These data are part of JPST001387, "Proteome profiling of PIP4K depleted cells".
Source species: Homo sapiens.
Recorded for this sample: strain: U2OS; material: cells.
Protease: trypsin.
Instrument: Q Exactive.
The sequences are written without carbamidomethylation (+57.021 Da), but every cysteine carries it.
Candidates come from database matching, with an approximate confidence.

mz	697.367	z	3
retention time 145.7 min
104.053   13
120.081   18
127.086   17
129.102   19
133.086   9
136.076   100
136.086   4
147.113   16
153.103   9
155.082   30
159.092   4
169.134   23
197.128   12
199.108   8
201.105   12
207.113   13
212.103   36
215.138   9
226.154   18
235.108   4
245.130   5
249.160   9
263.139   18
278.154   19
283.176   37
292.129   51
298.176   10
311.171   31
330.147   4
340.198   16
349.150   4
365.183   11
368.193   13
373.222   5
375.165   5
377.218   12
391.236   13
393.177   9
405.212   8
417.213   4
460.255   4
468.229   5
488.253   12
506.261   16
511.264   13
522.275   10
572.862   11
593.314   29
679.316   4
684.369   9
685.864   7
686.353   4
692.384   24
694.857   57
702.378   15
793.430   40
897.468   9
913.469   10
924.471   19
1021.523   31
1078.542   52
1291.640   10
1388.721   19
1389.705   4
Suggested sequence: AGYITPVPGGVGPMTVAMLMK (secure, 99%)
Modifications: none | Explained intensity: 73% | Bonds covered: 15 of 20 | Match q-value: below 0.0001
Explained peaks:
104.053   13 (immonium M)
120.081   18 (n/a)
127.086   17 (int PG-CO)
129.102   19 (y1-H2O)
133.086   9 (n/a)
136.076   100 (immonium Y)
136.086   4 (n/a)
147.113   16 (y1)
153.103   9 (n/a)
155.082   30 (int PG)
159.092   4 (n/a)
169.134   23 (int PV-CO)
197.128   12 (int PV)
199.108   8 (int TP)
201.105   12 (n/a)
207.113   13 (n/a)
212.103   36 (int PGG)
215.138   9 (int IT)
226.154   18 (n/a)
235.108   4 (n/a)
245.130   5 (int ML)
249.160   9 (n/a)
263.139   18 (n/a)
278.154   19 (y2)
283.176   37 (n/a)
292.129   51 (b3)
298.176   10 (int TPV)
311.171   31 (int VPGG)
330.147   4 (int PMT)
340.198   16 (n/a)
349.150   4 (n/a)
365.183   11 (n/a)
368.193   13 (int PGGVG)
373.222   5 (n/a)
375.165   5 (n/a)
377.218   12 (a4)
391.236   13 (y3)
393.177   9 (n/a)
405.212   8 (b4)
417.213   4 (n/a)
460.255   4 (n/a)
468.229   5 (n/a)
488.253   12 (b5-H2O)
506.261   16 (b5)
511.264   13 (y9++)
522.275   10 (y4)
572.862   11 (n/a)
593.314   29 (y5)
679.316   4 (n/a)
684.369   9 (b7-H2O)
685.864   7 (n/a)
686.353   4 (n/a)
692.384   24 (y6)
694.857   57 (y14++)
702.378   15 (b7)
793.430   40 (y7)
897.468   9 (n/a)
913.469   10 (b10)
924.471   19 (y8)
1021.523   31 (y9)
1078.542   52 (y10)
1291.640   10 (n/a)
1388.721   19 (n/a)
1389.705   4 (n/a)